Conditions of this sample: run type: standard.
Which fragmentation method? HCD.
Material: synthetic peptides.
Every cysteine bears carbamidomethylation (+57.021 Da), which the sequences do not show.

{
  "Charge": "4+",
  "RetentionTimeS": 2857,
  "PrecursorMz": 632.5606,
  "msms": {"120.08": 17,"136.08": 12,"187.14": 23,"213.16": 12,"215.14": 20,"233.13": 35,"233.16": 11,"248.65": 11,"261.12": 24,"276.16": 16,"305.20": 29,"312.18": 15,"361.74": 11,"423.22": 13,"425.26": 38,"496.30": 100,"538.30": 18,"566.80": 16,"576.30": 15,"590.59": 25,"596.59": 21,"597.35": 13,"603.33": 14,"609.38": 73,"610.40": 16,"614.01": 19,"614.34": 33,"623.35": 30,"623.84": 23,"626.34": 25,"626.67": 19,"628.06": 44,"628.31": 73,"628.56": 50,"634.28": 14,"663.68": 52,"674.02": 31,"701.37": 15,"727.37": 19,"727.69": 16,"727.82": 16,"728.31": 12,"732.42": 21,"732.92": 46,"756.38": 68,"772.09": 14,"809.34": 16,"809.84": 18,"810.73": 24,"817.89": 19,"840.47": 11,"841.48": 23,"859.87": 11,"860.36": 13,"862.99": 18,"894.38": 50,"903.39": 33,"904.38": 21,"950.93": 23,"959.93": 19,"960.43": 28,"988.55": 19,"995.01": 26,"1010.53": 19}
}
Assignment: PYSCPDCSLRFAYTSLLAIHR (firm)
Molecular formula: C112H171N31O32S2 | Error: -0.6 ppm | Precursor neutral mass: 2526.213 Da | Order not shown by the fragments: P5-D6, C7-A12, H20-R21
Peak labels: 496.30 y4 | 609.38 y5 | 628.31 precursor-NH3^4 | 756.38 y19^3 | 628.56 precursor-NH3^4 13C | 894.38 b15-H2O^2 | 628.06 precursor-H2O^4 | 425.26 y3 | 233.13 a2 | 903.39 b15^2 | 674.02 y17^3 | 305.20 y5^2 | 960.43 b16^2 13C | 261.12 b2 | 810.73 y20^3 | 950.93 b16-H2O^2 | 1010.53 y17^2 | 727.37 y18^3 | 959.93 b16^2 | 809.84 b13^2 13C | 120.08 imm(F) | 727.82 b12^2 | 809.34 b13^2 | 312.18 y2 | 603.33 y15^3 | 860.36 b14^2 13C | 136.08 imm(Y) | 248.65 y4^2 | 361.74 y6^2 | 859.87 b14^2